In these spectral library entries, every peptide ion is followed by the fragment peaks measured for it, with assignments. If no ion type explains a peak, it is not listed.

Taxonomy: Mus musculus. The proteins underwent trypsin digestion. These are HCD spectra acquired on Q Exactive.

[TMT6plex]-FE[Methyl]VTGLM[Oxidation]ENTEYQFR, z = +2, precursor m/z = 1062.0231
```
112.087/4 imm. R-NH3
120.081/8 imm. F
136.076/9 imm. Y
158.093/11 y1-NH3
175.119/22 y1
216.098/4 internal NT
230.171/100 whole tag
292.129/6 internal YQ
305.161/7 y2-NH3
322.188/4 y2
349.244/36 a1
377.239/61 b1
450.246/5 y3
492.303/15 a2
520.298/68 b2
591.371/16 a3
596.283/3 y4-NH3
613.310/21 y4
619.366/32 b3
692.419/3 a4
702.403/3 b4-H2O
720.415/14 b4
742.353/4 y5
759.427/5 b5-H2O
777.435/17 b5
843.401/3 y6
862.527/6 a6
890.518/21 b6
957.443/8 y7
973.560/5 b7-CH4SO
1030.020/24 precursor-CH4SO(2+)
1030.523/36 precursor-CH4SO(2+)+i
1086.488/3 y8
1102.597/3 b8-CH4SO
1169.524/7 y9-CH4SO
1339.632/7 y11-CH4SO
1440.678/10 y12-CH4SO
1539.752/5 y13-CH4SO
```
Estimated confidence: highly likely

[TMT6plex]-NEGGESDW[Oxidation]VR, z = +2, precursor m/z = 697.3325
```
102.055/9 imm. E
158.092/18 y1-NH3
175.119/85 y1
230.170/93 whole tag
257.160/9 y2-NH3
274.187/9 y2
316.218/14 a1
344.213/33 b1
445.260/17 a2
459.233/11 y3-NH3
473.256/24 b2
476.262/98 y3
530.276/12 b3
587.299/14 b4
678.322/19 y5
688.822/11 precursor-NH3(2+)
716.340/25 b5
900.391/8 b7-H2O
901.379/9 b7-NH3
918.400/100 b7
921.405/23 y8
1120.480/14 b8
```
Estimated confidence: highly likely

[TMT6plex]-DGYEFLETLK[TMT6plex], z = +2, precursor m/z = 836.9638
```
120.081/8 imm. F
136.076/7 imm. Y
221.092/2 internal GY
230.170/100 whole tag
233.165/3 internal FL-CO
261.160/3 internal FL
345.197/50 b1
359.249/1 y1-NH3
374.224/8 a2
376.276/82 y1
402.218/31 b2
489.360/30 y2
537.288/37 a3
565.282/33 b3
572.398/3 y3-H2O
590.408/44 y3
666.330/25 a4
676.316/3 b4-H2O
694.324/72 b4
701.440/8 y4-H2O
719.450/24 y4
813.398/18 a5
827.955/5 precursor-H2O(2+)
832.534/16 y5
841.393/50 b5
926.483/8 a6
954.476/24 b6
979.603/17 y6
1055.528/3 a7
1083.519/26 b7
1108.651/5 y7
1156.574/2 a8
1166.557/8 b8-H2O
1184.566/8 b8
1279.640/3 b9-H2O
1297.651/4 b9
1328.729/4 y9
```
Estimated confidence: almost certain

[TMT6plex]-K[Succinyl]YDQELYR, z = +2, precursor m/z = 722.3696
```
102.055/10 imm. E
112.087/13 imm. R-NH3
136.076/63 imm. Y
157.109/6 y1-H2O
158.092/27 y1-NH3
175.119/94 y1
230.170/100 whole tag
240.098/5 internal QE-H2O
258.109/12 internal QE
321.156/22 y2-NH3
338.182/10 y2
353.182/6 internal QEL-H2O
371.192/7 internal QEL
373.136/5 internal DQE
430.286/17 a1
434.240/8 y3-NH3
451.266/46 y3
458.281/47 b1
621.344/14 b2
690.356/17 y5-H2O
691.343/17 y5-NH3
708.367/95 y5
736.371/59 b3
823.392/9 y6
864.430/22 b4
965.479/8 a5
986.458/23 y7
993.473/49 b5
1106.554/14 b6
```
Estimated confidence: highly likely